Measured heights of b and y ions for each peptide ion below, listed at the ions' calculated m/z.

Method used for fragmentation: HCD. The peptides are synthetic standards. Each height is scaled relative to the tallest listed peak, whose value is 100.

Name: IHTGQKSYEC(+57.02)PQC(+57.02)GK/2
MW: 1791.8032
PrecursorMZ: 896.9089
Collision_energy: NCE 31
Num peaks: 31
147.1128 5 y1
204.1343 13 y2
251.1503 100 b2
352.1979 35 b3
364.1649 54 y3
409.2194 4 b4
492.2235 6 y4
537.2780 22 b5
589.2762 83 y5
602.7744 5 b10²⁺
628.7736 4 y10²⁺
665.3729 17 b6
715.3301 10 b12²⁺
721.3136 4 y12²⁺
749.3069 43 y6
752.4050 6 b7
771.8374 68 y13²⁺
795.3454 13 b13²⁺
823.8561 8 b14²⁺
840.3669 72 y14²⁺
878.3495 14 y7
915.4683 6 b8
1041.4128 23 y8
1044.5109 20 b9
1128.4448 44 y9
1204.5415 32 b10
1256.5398 32 y10
1384.5984 5 y11
1429.6528 16 b12
1441.6199 36 y12
1542.6675 49 y13

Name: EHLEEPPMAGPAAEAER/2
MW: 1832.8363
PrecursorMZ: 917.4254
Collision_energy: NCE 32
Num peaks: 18
175.1190 3 y1
267.1088 36 b2
375.1987 3 y3
380.1928 24 b3
509.2354 13 b4
550.2637 3 y11²⁺
598.7900 16 y12²⁺
638.2780 15 b5
743.3682 3 y7
800.3897 10 y8
852.9041 2 y16²⁺
871.4268 5 y9
1002.4673 3 y10
1099.5200 16 y11
1196.5729 100 y12
1325.6155 13 y13
1454.6580 16 y14
1567.7421 13 y15

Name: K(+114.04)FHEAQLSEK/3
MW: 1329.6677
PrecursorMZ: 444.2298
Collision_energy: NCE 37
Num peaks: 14
147.1128 72 y1
276.1554 24 y2
363.1874 100 y3
471.2380 49 y8²⁺
476.2715 54 y4
527.2725 8 b3
544.7722 15 y9²⁺
604.3301 18 y5
675.3672 39 y6
727.3522 4 b5
804.4098 41 y7
855.4108 4 b6
941.4687 24 y8
1088.5371 7 y9

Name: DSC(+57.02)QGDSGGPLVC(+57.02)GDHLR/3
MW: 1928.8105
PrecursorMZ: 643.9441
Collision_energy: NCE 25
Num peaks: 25
175.1190 3 y1
203.0663 6 b2
288.2030 2 y2
363.0969 10 b3
379.1741 4 y6²⁺
425.2619 3 y3
428.7083 3 y7²⁺
491.1555 6 b4
533.7767 9 y9²⁺
548.1769 4 b5
562.2875 7 y10²⁺
590.7982 16 y11²⁺
597.3104 7 y5
634.3142 26 y12²⁺
663.2039 2 b6
691.8277 17 y13²⁺
720.3384 100 y14²⁺
750.2359 1 b7
757.3410 21 y6
784.3677 37 y15²⁺
856.4094 6 y7
864.2788 2 b9
864.3831 10 y16²⁺
969.4935 1 y8
1066.5463 2 y9

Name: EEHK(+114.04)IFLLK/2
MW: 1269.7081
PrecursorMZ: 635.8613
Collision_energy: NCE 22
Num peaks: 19
147.1128 31 y1
259.0925 3 b2
260.1969 22 y2
373.2809 11 y3
396.1514 12 b3
449.7245 1 b6²⁺
506.2665 6 b7²⁺
506.8188 100 y7²⁺
520.3494 18 y4
562.8086 14 b8²⁺
571.3400 16 y8²⁺
633.4334 20 y5
638.2892 10 b4
751.3734 11 b5
875.5713 18 y6
898.4418 6 b6
1011.5258 17 b7
1012.6302 7 y7
1124.6099 26 b8

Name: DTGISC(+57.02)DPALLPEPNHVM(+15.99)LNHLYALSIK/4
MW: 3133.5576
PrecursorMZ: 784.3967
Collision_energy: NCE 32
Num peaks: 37
147.1128 5 y1
217.0819 11 b2
260.1969 3 y2
274.1034 23 b3
347.2289 7 y3
387.1874 10 b4
460.3130 5 y4
474.2195 5 b5
531.3501 5 y5
589.3188 7 y15³⁺
634.2501 2 b6
664.6839 15 y17³⁺
694.4134 8 y6
702.3786 5 y18³⁺
749.2770 4 b7
777.9267 6 y13²⁺
796.1032 7 y21³⁺
807.4974 4 y7
814.3911 1 b22³⁺
834.4456 2 y22³⁺
834.9481 2 y14²⁺
883.4745 46 y15²⁺
917.3669 10 b9
944.5564 2 y8
947.9958 2 y16²⁺
996.5222 100 y17²⁺
1030.4509 7 b10
1053.0642 23 y18²⁺
1058.5994 2 y9
1109.6063 7 y19²⁺
1143.5350 2 b11
1145.1249 4 y20²⁺
1171.6833 2 y10
1193.6512 9 y21²⁺
1251.1647 3 y22²⁺
1318.7188 5 y11
1417.7872 2 y12

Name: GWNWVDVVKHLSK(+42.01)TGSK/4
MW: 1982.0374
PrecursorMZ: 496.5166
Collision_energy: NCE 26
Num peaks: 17
147.1128 3 y1
244.1080 31 b2
343.2014 3 y9³⁺
392.2140 3 y4
409.2469 3 y11³⁺
447.5893 3 y12³⁺
480.6121 4 y13³⁺
542.6385 25 y14³⁺
563.8326 8 y10²⁺
580.6528 61 y15³⁺
613.3668 4 y11²⁺
649.3515 4 y6
670.8802 60 y12²⁺
720.4145 100 y13²⁺
762.4356 3 y7
813.4541 4 y14²⁺
899.4945 3 y8

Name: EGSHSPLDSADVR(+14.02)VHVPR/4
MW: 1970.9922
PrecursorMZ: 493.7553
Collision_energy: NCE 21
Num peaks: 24
272.1717 4 y2
292.8557 4 y7³⁺
354.6692 4 b7²⁺
354.8771 5 y9³⁺
383.8878 36 y10³⁺
389.2458 1 y6²⁺
412.1827 5 b8²⁺
422.2301 18 y11³⁺
438.7800 32 y7²⁺
455.6987 6 b9²⁺
491.2173 2 b10²⁺
492.2757 6 y13³⁺
496.2934 57 y8²⁺
498.1943 2 b5
521.2864 4 y14³⁺
531.8120 33 y9²⁺
548.7307 6 b11²⁺
575.3280 67 y10²⁺
595.9833 1 y16³⁺
614.9905 4 y17³⁺
632.8415 100 y11²⁺
689.3835 3 y12²⁺
708.3311 3 b7
823.3581 4 b8